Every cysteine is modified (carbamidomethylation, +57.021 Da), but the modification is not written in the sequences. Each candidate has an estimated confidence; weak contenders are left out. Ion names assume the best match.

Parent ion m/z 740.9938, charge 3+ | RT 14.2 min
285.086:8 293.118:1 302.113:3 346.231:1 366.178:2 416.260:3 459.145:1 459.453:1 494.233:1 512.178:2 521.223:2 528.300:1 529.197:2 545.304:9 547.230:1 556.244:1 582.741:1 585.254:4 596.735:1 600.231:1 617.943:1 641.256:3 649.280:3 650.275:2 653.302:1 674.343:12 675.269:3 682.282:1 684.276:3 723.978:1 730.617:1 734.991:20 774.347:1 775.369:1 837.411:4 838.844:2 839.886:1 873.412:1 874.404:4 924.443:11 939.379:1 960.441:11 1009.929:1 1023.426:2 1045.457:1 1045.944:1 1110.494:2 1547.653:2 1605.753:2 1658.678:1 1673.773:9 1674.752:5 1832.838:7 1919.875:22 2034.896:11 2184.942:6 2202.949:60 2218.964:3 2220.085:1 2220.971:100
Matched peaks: 302.113 = b2; 366.178 = int HLD; 416.260 = y4; 529.197 = b5-H2O; 545.304 = y5; 547.230 = b11-H2O^2; 556.244 = b11^2; 600.231 = b6-H2O; 649.280 = b13^2; 674.343 = y6; 675.269 = b7; 734.991 = prec-H2O^3; 837.411 = y7; 838.844 = b16^2; 873.412 = y17^2; 924.443 = y8; 960.441 = y19^2; 1110.494 = y10; 1547.653 = b15; 1658.678 = b16-H2O; 1674.752 = y16; 1832.838 = y18; 1919.875 = y19; 2034.896 = y20; 2220.971 = prec
Putative peptide: WDSSAAGHLDAGESYEEAAVR
How sure: 0.99
Not ruled out: nothing close
Modifications: none
Formula: C94H137N27O36
Mass error: -5.6 ppm
Source protein: Ribosomal RNA small subunit methyltransferase A (rsmA, B2UR67)
Residues: 340-360
Organism: Akkermansia muciniphila
Measured neutral mass: 2219.960 Da
Residues whose order the peaks leave open: A6-G7, H8-A11, G12-E13, A18-R21

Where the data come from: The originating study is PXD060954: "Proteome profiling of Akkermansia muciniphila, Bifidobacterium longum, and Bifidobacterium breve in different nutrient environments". Origin (species): Akkermansia muciniphila ATCC BAA-835. Sample details: strain: ATCC BAA-835; treatment: monoculture; medium: BHI base medium; material: cell pellet; time: 24 h. The protein sample was treated with trypsin for digestion. Spectra were acquired on timsTOF Pro.